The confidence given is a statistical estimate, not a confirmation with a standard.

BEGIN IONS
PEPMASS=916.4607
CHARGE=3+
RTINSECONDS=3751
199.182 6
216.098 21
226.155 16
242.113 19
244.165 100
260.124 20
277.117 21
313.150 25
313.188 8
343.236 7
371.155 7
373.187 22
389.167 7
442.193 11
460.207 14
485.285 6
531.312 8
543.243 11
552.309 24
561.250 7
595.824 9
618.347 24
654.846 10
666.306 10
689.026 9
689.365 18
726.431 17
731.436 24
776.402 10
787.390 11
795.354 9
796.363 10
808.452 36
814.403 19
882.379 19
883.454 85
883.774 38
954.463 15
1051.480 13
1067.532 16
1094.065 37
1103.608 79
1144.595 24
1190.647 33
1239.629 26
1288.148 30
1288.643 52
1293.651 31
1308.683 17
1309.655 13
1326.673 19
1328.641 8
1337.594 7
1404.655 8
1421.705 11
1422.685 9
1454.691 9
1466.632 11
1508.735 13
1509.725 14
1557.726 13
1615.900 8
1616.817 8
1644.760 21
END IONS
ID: TASAETPRPSQLSQCSPFQLSTSVPK (0.99)
Precursor mass error: +0.2 ppm; Cleavages seen: 15 of 25; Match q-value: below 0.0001; Protein match: Signal-induced proliferation-associated 1-like protein 3 (Sipa1l3, G3X9J0); Protein positions: 1412-1437; Order not fixed by the main ion series: T1-A2, A4-E5, P7-R8, P9-L12, P17-Q19, T22-S23, P25-K26
Ion assignments: SQ internal (216.098), y2-H2O (226.155), b3-H2O (242.113), y2 (244.165), b3 (260.124), b4-H2O (313.150), y3 (343.236), PFQ internal (373.187), SAET internal (389.167), b5-H2O (442.193), b5 (460.207), y5 (531.312), b6-H2O (543.243), y10^2 (552.309), b6 (561.250), y11^2 (595.824), y6 (618.347), y7 (731.436), b8 (814.403), y20^2 (1094.065), y10 (1103.608), y21^2 (1144.595), y11 (1190.647), b12 (1239.629), y24^2 (1288.148), y24^2 M+1 (1288.643), y12 (1293.651), b13-NH3 (1309.655), b13 (1326.673), y13 (1421.705), y14 (1508.735), b15 (1557.726), b16 (1644.760)

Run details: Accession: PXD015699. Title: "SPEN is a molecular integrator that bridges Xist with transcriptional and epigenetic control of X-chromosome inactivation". Organism: Mus musculus. Conditions of this sample: material: nuclear extract; extract: GFP-trap immunoprecipitate. The enzyme used for digestion was trypsin. Instrument: Q Exactive HF-X; fragmentation: HCD.